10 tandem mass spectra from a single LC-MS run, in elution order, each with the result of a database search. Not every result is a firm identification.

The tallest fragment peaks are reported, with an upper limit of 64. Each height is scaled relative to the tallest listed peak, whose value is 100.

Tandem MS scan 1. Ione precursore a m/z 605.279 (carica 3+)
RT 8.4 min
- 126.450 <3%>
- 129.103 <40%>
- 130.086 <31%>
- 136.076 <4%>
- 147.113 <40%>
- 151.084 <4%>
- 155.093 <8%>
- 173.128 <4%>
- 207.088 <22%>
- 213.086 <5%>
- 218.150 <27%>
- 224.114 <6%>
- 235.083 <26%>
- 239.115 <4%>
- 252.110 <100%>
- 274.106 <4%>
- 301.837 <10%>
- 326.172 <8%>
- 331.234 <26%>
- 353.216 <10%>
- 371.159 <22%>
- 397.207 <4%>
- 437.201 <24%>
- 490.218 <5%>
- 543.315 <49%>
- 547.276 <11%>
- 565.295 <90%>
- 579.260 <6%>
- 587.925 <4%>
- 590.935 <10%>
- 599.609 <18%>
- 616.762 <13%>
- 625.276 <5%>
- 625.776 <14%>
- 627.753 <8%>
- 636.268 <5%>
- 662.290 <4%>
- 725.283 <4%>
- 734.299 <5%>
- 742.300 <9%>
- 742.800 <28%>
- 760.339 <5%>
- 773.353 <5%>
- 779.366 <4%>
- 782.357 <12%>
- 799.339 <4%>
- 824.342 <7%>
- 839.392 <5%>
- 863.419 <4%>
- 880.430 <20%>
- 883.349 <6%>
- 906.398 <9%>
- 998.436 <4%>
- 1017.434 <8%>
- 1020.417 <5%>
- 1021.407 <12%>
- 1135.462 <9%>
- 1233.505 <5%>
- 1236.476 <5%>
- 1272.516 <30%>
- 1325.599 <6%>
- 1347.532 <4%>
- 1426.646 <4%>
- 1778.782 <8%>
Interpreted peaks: y1 147.113 | y2 218.150 | y3 331.234 | y5 565.295 | y8 880.430 | b2 252.110 | b4 490.218 | b11 2+ 625.276 | b13 2+ 742.300 | y1-H2O 129.103 | y1-NH3 130.086 | y5-H2O 547.276 | y8-NH3 863.419 | y14-NH3 2+ 773.353 | b2-NH3 235.083 | b3-H2O 371.159 | b9-H2O 1017.434 | b11-NH3 2+ 616.762 | a2 224.114 | parent-NH3 3+ 599.609 | internal-DP 213.086 | internal-HT 239.115 | Y immonium 136.076
Matches:
  HNHTYGSHTVDPDLAK and a sodium ion in place of a proton (+21.982 Da), position not fixed by the fragments (40%)

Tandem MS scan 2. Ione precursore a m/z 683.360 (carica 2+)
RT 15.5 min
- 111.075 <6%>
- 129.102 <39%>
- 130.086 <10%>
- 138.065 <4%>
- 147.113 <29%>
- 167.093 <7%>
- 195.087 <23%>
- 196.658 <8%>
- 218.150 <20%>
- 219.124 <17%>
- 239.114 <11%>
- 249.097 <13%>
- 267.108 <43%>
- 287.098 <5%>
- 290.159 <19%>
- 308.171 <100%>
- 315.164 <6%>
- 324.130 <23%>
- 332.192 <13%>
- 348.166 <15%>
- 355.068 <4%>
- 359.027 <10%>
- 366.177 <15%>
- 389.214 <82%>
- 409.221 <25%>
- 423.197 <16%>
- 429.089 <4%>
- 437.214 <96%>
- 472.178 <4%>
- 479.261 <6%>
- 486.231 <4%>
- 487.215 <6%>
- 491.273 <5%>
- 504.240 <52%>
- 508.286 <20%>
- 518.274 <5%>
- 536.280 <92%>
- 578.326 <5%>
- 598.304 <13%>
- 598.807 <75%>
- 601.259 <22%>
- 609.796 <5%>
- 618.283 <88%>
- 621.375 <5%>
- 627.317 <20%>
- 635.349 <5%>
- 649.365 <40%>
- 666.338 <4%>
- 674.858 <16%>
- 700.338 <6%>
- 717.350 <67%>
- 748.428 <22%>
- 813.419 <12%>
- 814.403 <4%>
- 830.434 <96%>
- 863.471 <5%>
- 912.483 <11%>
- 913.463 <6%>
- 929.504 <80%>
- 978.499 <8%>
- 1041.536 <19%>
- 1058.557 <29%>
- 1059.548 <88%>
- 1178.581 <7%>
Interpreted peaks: y1 147.113 | y2 218.150 | y3 332.192 | y4 389.214 | y5 504.240 | y6 618.283 | y7 717.350 | y8 830.434 | y9 929.504 | y11 2+ 598.304 | b3 308.171 | b4 437.214 | b5 536.280 | b6 649.365 | b7 748.428 | y1-H2O 129.102 | y1-NH3 130.086 | y3-NH3 315.164 | y5-NH3 487.215 | y6-NH3 601.259 | y9-NH3 912.483 | y11-NH3 1178.581 | b3-H2O 290.159 | b5-H2O 518.274 | a4 409.221 | a5 508.286 | internal-GH-CO 167.093 | internal-GH 195.087 | internal-HE-CO 239.114 | internal-HE-H2O 249.097 | internal-HE 267.108 | internal-NN[+0.9840]G 287.098 | internal-GHE 324.130 | internal-HEV-H2O 348.166 | internal-HEV 366.177 | internal-GHEV 423.197 | internal-HEVL 479.261
Matches:
  LGHEVLVNN[+0.9840]GNAK (98%)
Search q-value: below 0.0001; Organism: Sordaria macrospora

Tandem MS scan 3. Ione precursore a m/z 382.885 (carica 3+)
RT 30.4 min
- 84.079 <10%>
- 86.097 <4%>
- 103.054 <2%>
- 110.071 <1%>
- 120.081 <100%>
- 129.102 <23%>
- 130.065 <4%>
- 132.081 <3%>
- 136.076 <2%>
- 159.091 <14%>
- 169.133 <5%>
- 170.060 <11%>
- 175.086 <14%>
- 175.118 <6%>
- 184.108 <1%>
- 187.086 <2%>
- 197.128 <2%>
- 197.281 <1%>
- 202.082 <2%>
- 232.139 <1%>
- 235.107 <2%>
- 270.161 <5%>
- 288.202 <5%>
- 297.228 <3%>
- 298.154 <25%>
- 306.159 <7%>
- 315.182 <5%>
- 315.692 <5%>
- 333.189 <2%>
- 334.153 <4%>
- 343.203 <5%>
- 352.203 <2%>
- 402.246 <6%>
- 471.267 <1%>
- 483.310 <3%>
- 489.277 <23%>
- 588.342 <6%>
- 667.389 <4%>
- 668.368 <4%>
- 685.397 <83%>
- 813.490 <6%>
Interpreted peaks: y1 175.118 | y2 288.202 | y3 402.246 | y4 489.277 | y5 588.342 | y6 685.397 | y6 2+ 343.203 | y7 813.490 | b2 334.153 | y4-H2O 471.267 | y6-H2O 667.389 | y6-NH3 668.368 | a2 306.159 | internal-PV-CO 169.133 | internal-PV 197.128 | internal-SN 202.082 | internal-WK 315.182 | L/I immonium 86.097 | F immonium 120.081 | W immonium 159.091
Matches:
  FWKPVSNIR (99%)
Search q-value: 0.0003; Organism: Sordaria macrospora

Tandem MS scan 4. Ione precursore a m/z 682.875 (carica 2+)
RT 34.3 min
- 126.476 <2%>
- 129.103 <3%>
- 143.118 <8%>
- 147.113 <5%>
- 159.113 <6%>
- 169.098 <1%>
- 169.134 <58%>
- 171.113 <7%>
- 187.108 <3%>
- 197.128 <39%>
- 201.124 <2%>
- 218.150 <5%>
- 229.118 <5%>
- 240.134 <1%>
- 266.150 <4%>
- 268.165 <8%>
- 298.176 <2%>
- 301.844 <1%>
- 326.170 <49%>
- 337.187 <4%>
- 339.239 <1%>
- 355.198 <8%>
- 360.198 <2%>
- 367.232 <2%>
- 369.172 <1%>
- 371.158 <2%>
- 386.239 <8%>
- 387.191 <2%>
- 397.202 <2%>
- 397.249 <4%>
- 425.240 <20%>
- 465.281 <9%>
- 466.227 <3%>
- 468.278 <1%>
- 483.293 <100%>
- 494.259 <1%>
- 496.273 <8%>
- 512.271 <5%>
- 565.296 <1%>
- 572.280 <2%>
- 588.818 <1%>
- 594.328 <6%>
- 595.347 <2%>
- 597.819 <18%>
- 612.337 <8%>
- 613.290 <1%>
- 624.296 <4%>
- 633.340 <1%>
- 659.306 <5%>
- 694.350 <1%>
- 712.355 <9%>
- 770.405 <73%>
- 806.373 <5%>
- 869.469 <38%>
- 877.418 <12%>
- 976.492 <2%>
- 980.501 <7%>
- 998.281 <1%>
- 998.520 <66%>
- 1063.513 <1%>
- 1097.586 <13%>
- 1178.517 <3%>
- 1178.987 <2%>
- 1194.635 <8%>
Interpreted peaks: y1 147.113 | y2 218.150 | y4 386.239 | y5 483.293 | y6 612.337 | y8 770.405 | y9 869.469 | y10 998.520 | y11 1097.586 | y12 1194.635 | y12 2+ 597.819 | y13 2+ 633.340 | b2 171.113 | b3 268.165 | b4 367.232 | b5 496.273 | b6 595.347 | y1-H2O 129.103 | y2-NH3 201.124 | y6-H2O 594.328 | y10-H2O 980.501 | y12-H2O 2+ 588.818 | a2 143.118 | a4 339.239 | internal-VS-CO 159.113 | internal-AP 169.098 | internal-PV-CO 169.134 | internal-VS 187.108 | internal-PV 197.128 | internal-VE 229.118 | internal-PAA 240.134 | internal-PPA 266.150 | internal-PVE 326.170 | internal-PPAA 337.187 | internal-PVEV 425.240 | internal-PVEVS 512.271
Matches:
  VAPVEVSAEPPAAK (99%)
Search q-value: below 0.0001; Organism: Sordaria macrospora

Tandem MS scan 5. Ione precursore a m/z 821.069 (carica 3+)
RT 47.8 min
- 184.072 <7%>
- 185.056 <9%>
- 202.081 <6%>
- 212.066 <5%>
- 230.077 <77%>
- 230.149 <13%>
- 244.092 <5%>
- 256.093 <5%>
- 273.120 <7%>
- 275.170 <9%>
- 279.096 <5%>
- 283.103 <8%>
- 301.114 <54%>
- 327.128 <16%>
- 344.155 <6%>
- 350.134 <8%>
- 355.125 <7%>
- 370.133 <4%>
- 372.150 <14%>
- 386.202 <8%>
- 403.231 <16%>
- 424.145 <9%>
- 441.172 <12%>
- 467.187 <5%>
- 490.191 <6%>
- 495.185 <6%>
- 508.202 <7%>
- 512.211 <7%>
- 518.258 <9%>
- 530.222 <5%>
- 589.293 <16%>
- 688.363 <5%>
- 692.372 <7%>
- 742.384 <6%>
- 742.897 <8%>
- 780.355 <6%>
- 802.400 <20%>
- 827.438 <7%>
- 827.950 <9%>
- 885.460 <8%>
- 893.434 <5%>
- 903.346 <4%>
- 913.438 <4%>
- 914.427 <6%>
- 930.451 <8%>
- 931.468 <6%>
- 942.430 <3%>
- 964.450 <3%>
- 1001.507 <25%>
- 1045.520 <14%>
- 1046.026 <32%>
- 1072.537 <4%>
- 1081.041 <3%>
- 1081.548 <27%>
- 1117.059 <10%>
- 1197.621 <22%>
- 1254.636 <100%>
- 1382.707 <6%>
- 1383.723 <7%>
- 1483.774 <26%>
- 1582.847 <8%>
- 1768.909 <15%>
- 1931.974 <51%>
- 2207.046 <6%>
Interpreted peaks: y3 275.170 | y4 403.231 | y5 518.258 | y6 589.293 | y7 688.363 | y8 802.400 | y9 930.451 | y10 1001.507 | y12 1197.621 | y13 1254.636 | y15 1483.774 | y15 2+ 742.384 | y16 1582.847 | y17 2+ 827.438 | y18 1768.909 | y19 1931.974 | y21 2+ 1045.520 | y22 2+ 1081.041 | b2 230.077 | b3 301.114 | b4 372.150 | b6 530.222 | y4-NH3 386.202 | y9-NH3 913.438 | y22-NH3 2+ 1072.537 | b2-H2O 212.066 | b3-H2O 283.103 | b4-NH3 355.125 | b5-H2O 441.172 | b6-H2O 512.211 | a2 202.081 | a3 273.120 | a4 344.155 | internal-TK 230.149 | internal-DQ 244.092 | internal-YD 279.096 | internal-AYD 350.134 | y21 2+ isotope 1046.026
Matches:
  NN[+0.9840]AASAYDAVTKGPVAQNVADQGAK (80%)
  N[+0.9840]NAASAYDAVTKGPVAQNVADQGAK (20%)
Organism: Sordaria macrospora

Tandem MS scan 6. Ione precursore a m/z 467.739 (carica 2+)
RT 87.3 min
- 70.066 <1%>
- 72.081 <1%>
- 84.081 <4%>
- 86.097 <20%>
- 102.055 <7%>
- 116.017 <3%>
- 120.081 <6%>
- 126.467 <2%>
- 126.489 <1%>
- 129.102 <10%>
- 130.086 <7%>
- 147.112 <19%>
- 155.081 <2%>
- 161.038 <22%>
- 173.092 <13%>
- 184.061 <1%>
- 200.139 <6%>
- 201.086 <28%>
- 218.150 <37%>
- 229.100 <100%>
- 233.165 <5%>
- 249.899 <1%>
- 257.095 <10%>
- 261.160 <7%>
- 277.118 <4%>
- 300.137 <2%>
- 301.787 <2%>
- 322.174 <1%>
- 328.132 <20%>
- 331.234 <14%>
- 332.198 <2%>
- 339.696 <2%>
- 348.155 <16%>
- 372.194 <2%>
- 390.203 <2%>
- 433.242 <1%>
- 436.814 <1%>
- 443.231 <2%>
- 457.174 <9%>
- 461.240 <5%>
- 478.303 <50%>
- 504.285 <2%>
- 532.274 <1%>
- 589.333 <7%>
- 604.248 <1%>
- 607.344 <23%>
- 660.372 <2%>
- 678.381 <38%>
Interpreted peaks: y1 147.112 | y2 218.150 | y3 331.234 | y4 478.303 | y5 607.344 | y6 678.381 | y6 2+ 339.696 | b2 257.095 | b3 328.132 | b4 457.174 | b5 604.248 | y1-H2O 129.102 | y1-NH3 130.086 | y2-H2O 200.139 | y5-H2O 589.333 | y6-H2O 660.372 | a1 116.017 | a2 229.100 | a3 300.137 | internal-AE-CO 173.092 | internal-AE 201.086 | internal-FL-CO 233.165 | internal-FL 261.160 | internal-EF 277.118 | internal-FLA 332.198 | internal-AEF 348.155 | internal-EFL-H2O 372.194 | internal-EFL 390.203 | internal-IAEF 461.240 | K-NH3 immonium 84.081 | L/I immonium 86.097 | E immonium 102.055 | F immonium 120.081
Matches:
  C[+39.9949]IAEFLAK (75%)

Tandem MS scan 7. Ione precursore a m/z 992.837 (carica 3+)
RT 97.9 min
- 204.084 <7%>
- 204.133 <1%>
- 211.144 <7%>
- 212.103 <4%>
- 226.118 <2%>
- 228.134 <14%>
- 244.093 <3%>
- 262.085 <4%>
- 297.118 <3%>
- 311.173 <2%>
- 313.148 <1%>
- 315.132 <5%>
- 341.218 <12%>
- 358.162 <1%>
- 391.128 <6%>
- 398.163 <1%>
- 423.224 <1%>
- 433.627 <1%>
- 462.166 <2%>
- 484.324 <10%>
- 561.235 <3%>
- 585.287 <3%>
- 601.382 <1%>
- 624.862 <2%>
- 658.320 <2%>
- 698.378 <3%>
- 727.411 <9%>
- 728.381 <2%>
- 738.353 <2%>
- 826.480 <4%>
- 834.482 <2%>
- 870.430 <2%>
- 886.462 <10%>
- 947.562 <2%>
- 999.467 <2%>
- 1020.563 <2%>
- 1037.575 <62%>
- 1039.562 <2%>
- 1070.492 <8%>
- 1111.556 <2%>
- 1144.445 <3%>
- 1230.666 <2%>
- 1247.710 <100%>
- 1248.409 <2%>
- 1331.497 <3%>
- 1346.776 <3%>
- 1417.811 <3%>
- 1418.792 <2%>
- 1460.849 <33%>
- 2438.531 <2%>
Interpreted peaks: y4 484.324 | y6 727.411 | y7 826.480 | y9 1037.575 | y11 1247.710 | y12 1346.776 | y13 1417.811 | y20 2+ 1111.556 | b2 228.134 | b3 341.218 | b5 585.287 | b6 698.378 | b8 870.430 | b9 999.467 | b10 1070.492 | y9-NH3 1020.563 | y11-NH3 1230.666 | b7-NH3 738.353 | internal-PL 211.144 | internal-PN 212.103 | internal-NE 244.093 | internal-M[+15.9949]N 262.085 | internal-NEA-H2O 297.118 | internal-PNV 311.173 | internal-NEA 315.132 | internal-IED 358.162 | internal-M[+15.9949]NE 391.128 | internal-M[+15.9949]NEA 462.166
Matches:
  NLIEDLGDEAVM[+15.9949]NEAVPLPNVNEPVLR (75%)

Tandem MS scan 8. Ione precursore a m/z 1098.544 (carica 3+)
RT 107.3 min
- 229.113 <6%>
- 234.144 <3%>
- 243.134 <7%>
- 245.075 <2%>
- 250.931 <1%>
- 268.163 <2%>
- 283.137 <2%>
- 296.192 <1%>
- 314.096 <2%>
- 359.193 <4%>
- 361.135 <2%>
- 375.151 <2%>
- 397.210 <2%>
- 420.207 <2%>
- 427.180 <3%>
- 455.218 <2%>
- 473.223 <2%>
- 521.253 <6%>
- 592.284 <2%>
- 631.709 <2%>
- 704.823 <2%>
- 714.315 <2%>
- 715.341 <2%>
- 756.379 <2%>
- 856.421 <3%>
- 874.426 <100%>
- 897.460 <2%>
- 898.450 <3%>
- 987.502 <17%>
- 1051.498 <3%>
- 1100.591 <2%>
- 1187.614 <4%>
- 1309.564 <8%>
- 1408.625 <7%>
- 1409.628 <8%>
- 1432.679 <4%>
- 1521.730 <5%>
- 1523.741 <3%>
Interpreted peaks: y2 234.144 | y4 420.207 | y5 521.253 | y6 592.284 | y9 874.426 | y10 987.502 | y11 1100.591 | y12 1187.614 | b2 243.134 | b4 473.223 | b6 715.341 | b11 1309.564 | b12 1408.625 | b12 2+ 704.823 | b13 1521.730 | y9-H2O 856.421 | b4-H2O 455.218 | b8-H2O 897.460 | internal-DE 245.075 | internal-PNA 283.137 | internal-TGES 375.151 | b12 isotope 1409.628
Matches:
  IETELETVC[+47.9847]KDVLEVLDESLIPNAATGESK (35%)

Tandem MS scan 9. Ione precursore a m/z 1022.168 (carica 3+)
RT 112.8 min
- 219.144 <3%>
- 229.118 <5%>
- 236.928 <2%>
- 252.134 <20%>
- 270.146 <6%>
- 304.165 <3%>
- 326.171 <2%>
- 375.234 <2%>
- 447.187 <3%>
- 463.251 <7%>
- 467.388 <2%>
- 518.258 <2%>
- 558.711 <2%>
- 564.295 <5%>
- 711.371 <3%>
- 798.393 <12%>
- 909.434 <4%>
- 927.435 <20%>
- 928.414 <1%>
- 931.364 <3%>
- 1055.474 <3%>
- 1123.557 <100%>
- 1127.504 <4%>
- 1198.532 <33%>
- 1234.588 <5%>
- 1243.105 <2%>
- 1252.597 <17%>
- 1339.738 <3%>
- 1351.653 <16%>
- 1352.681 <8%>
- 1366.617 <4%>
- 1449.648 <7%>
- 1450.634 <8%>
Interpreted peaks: y4 463.251 | y5 564.295 | y6 711.371 | y7 798.393 | y8 927.435 | y10 1123.557 | y11 1252.597 | y12 1351.653 | b3 304.165 | b5 518.258 | b8 909.434 | b9 1127.504 | b10 1198.532 | b12 1366.617 | y11-H2O 1234.588 | b13-H2O 1449.648 | internal-DI 229.118 | internal-VEP 326.171 | internal-DIW[+31.9898] 447.187
Matches:
  VGFVDYDIW[+31.9898]APATFVVEPVESFTSQTK (90%)
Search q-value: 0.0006; Organism: Sordaria macrospora

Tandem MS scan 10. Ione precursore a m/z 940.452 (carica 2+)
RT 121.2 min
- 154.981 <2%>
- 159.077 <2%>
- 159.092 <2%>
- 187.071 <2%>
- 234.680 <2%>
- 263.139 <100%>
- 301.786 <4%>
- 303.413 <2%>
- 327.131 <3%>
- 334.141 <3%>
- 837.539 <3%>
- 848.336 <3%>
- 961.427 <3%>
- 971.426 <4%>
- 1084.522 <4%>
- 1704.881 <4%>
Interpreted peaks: y2 263.139 | b2 187.071 | b3 334.141 | b8 848.336 | b9 961.427 | a2 159.077 | internal-PND 327.131
Matches:
  DAFSPNDTLTAEEILPF (90%)
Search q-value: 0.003; Organism: Sordaria macrospora

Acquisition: Taxonomy: Sordaria macrospora. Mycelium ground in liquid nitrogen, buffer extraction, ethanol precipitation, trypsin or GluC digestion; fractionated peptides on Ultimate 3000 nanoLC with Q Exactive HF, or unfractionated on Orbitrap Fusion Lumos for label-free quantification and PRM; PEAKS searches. Sample conditions: strain: R19027 (wild type); genotype: wild type; genome: PRJNA391581; material: mycelium; time: 7 days; medium: BMM liquid medium; method: trypsin digestion, pH 8. Enzyme used for proteolysis: trypsin.